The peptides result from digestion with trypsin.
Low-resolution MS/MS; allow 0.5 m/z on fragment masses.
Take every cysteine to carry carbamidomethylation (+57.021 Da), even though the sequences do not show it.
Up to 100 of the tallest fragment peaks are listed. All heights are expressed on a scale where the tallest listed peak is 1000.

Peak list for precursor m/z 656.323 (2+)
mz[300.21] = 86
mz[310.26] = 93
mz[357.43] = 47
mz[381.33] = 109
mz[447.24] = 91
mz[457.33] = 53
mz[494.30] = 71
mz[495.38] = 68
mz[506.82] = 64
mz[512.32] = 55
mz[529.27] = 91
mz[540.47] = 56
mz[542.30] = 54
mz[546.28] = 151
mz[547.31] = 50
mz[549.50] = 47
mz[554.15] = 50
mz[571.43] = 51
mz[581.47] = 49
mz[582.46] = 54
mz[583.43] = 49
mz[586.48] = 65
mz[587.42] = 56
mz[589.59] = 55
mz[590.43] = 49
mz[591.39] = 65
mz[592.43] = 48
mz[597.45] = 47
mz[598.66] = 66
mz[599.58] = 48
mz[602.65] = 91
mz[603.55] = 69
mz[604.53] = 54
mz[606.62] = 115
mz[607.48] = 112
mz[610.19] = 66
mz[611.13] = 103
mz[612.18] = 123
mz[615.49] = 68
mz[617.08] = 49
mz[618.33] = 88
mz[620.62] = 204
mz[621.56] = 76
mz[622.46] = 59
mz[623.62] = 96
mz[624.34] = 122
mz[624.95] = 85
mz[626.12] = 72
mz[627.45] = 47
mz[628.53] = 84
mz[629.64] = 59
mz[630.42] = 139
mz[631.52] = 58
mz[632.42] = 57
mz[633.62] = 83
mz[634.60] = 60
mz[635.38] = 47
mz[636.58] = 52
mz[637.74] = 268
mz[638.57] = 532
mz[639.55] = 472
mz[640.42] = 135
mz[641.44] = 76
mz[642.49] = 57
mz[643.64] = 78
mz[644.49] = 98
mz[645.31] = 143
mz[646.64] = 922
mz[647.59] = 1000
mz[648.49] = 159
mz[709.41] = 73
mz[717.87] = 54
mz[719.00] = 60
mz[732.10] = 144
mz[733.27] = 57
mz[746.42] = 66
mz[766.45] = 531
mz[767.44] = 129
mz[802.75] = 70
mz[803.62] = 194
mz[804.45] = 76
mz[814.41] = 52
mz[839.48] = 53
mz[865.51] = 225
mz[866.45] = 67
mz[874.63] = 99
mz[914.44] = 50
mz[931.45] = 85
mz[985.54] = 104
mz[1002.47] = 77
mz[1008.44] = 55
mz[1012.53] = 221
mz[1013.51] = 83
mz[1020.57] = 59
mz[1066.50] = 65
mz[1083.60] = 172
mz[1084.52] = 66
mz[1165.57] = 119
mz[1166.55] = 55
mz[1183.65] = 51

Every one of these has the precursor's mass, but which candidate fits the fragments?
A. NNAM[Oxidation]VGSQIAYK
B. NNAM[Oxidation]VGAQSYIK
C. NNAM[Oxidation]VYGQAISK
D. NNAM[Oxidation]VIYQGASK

A
The matched b and y ions number 19 for A, 15 for B, 13 for C and 11 for D.

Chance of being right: 0.99
Peaks accounted for:
y2	310.26
y3	381.33
y4	494.30
y6	709.41
y7	766.45
y8	865.51
y9	1012.53
y10	1083.60
b3	300.21
b4	447.24
b5	546.28
b9	931.45
b10	1002.47
b11	1165.57
b5-NH3	529.27
b9-NH3	914.44
b10-NH3	985.54
parent-H2O++	647.59
b5 13C	547.31
y7 13C	767.44
y8 13C	866.45
y9 13C	1013.51
y10 13C	1084.52
b11 13C	1166.55